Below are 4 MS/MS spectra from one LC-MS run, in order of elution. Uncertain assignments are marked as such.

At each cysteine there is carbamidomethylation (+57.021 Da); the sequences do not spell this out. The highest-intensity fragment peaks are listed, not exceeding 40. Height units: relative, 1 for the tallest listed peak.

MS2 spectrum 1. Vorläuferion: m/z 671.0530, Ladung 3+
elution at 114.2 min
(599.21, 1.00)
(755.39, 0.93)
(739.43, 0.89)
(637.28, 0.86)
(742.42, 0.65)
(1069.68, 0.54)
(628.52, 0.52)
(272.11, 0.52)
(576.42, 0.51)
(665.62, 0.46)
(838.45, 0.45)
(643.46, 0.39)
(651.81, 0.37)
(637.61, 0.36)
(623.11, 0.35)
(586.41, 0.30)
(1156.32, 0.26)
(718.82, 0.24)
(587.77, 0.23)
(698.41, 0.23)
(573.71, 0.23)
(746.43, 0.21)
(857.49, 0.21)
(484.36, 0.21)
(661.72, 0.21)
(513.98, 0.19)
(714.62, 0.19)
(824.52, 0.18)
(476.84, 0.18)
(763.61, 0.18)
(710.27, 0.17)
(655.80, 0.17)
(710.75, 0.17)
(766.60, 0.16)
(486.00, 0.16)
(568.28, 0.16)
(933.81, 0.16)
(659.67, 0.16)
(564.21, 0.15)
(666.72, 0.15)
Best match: RQLEVLVSDQARLQAER (0.55)
Peaks accounted for: y10++ 587.77; y11++ 637.28; b6+ 739.43; b7+ 838.45; b12++ 698.41; b13++ or y6-NH3+ 755.39

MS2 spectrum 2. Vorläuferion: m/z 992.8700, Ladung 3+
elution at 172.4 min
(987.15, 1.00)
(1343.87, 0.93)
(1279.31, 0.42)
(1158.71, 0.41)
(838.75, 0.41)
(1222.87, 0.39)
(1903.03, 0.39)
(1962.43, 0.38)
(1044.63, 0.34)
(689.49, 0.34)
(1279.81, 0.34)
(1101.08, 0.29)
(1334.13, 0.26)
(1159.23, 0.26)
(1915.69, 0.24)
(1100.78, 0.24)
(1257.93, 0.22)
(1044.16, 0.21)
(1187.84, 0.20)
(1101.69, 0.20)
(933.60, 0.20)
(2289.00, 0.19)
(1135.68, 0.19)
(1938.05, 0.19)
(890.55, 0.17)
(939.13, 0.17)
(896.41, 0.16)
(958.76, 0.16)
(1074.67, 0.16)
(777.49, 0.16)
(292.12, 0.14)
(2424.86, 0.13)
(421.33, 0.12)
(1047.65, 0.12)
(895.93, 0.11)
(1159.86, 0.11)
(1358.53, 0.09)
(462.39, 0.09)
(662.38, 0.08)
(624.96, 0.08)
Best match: YKELQDIIAILGIEELSDEDKVTVSR (0.99)
Peaks accounted for: y4+ 462.39; y6+ 689.49; y8+ 933.60; y10+ 1135.68; y11++ 624.96; y15++ 838.75; y17+ 1903.03; y19++ 1044.16; y20++ 1101.08; b2+ 292.12; b3+ 421.33; b5+ 662.38; b6+ 777.49; b7+ 890.55; b9+ 1074.67; b10+ 1187.84; b24++ 1358.53; y24+++ or y16++ 895.93; prec-H2O+++ 987.15

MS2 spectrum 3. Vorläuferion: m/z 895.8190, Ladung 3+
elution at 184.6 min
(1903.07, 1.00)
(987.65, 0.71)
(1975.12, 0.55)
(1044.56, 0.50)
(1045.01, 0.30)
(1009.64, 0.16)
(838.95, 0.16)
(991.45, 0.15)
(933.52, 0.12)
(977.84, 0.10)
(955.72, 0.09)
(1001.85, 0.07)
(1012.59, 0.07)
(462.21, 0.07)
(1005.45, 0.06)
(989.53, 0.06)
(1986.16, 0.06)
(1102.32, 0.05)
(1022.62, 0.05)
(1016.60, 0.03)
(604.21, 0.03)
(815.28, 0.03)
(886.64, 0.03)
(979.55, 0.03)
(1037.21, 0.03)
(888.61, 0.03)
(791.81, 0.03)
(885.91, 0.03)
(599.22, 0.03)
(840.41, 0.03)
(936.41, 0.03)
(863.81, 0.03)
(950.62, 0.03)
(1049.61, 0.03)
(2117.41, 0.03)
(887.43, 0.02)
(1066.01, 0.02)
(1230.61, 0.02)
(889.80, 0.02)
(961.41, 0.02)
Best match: ELQDIIAILGIEELSDEDKVTVSR (0.90)
Peaks accounted for: y4+ 462.21; y8+ 933.52; y15++ 838.95; y17+ 1903.07; y18++ 987.65; y19++ 1044.56; y22+++ 815.28; b5+ 599.22; b9+ 1009.64; y11-H2O+ 1230.61; y16-H2O++ 886.64; b9-H2O+ 991.45; b10-NH3+ 1049.61

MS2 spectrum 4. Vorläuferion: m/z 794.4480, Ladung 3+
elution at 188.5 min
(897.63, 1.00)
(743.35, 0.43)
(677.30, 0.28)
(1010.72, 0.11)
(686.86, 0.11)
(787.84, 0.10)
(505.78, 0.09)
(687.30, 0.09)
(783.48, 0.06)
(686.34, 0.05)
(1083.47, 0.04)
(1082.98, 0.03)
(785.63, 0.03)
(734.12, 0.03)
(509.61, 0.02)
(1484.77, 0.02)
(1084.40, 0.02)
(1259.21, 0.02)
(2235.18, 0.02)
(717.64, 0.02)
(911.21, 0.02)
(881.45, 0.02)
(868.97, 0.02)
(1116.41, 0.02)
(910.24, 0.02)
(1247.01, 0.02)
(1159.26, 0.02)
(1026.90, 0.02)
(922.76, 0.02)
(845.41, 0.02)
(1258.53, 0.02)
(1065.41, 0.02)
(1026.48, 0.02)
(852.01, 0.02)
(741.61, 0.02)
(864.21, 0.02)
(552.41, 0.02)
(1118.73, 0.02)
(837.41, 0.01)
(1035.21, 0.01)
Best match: QVILQCNDWTIIPLENLIAK (0.90)
Peaks accounted for: y6+ 687.30; y8+ 897.63; y9+ 1010.72; y9++ 505.78; b10+ 1258.53; b11++ 686.34; b12+ 1484.77; b12++ 743.35; b18++ 1082.98; b19+ 2235.18; y7-NH3+ 783.48; b11-H2O++ 677.30; b12-H2O++ 734.12

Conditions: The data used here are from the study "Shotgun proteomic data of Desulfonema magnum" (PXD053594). Taxonomy: Desulfonema magnum str. Montpellier. The sample: material: cells; medium: 4-hydroxybenzoate; extract: whole-cell lysate, in-solution tryptic digest (shotgun). Proteins were subjected to digestion with trypsin. Instrument for these spectra: Bruker Daltonics amaZon series. Expect fragment mass errors of up to 0.5 m/z.